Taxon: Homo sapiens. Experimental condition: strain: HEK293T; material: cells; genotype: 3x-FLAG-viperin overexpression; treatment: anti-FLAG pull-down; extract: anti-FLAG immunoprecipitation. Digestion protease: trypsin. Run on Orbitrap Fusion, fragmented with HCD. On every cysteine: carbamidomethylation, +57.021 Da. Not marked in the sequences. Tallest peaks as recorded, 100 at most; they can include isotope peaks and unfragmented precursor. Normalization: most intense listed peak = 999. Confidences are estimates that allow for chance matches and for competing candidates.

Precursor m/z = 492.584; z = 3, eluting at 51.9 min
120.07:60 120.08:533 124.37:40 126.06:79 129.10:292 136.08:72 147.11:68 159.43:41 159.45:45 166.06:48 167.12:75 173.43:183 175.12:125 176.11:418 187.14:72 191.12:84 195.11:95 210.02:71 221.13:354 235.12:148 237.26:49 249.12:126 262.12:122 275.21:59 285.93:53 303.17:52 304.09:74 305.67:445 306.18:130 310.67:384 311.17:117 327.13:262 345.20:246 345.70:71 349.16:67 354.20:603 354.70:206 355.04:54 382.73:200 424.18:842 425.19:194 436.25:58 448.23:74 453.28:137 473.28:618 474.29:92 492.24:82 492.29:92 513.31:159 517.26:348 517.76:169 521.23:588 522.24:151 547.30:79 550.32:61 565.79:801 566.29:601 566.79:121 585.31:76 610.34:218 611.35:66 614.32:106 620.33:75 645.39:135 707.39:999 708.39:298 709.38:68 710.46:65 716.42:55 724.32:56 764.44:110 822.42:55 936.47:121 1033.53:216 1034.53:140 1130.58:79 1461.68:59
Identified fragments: 120.08 [immonium F]; 167.12 [internal PP-CO]; 175.12 [y1]; 195.11 [internal PP]; 221.13 [a2]; 235.12 [internal PH]; 249.12 [b2]; 303.17 [y2]; 305.67 [y5++]; 306.18 [y5++ M+1]; 327.13 [internal PND]; 354.20 [y6++]; 354.70 [y6++ M+1]; 424.18 [internal PPND]; 425.19 [internal PPND M+1]; 473.28 [y4]; 474.29 [y4 M+1]; 517.26 [y9++]; 517.76 [y9++ M+1]; 521.23 [internal PPPND]; 522.24 [internal PPPND M+1]; 565.79 [y10++]; 566.29 [y10++ M+1]; 566.79 [y10++ M+2]; 610.34 [y5]; 611.35 [y5 M+1]; 614.32 [y11++]; 707.39 [y6]; 708.39 [y6 M+1]; 822.42 [y7]; 936.47 [y8]; 1033.53 [y9]; 1034.53 [y9 M+1]; 1130.58 [y10]
ID: FTPPPNDPHGIQR
Certainty: 99%
Could also be: nothing close
Chemical formula: C66H98N20O19 | Explained intensity: 69% | Backbone bonds with an ion: 10 of 12 | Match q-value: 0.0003 | Species: Homo sapiens | Measured neutral mass: 1474.730 Da | Cleavage: one end was not made by the enzyme | Residues the ladder does not order: F1-T2, G10-I11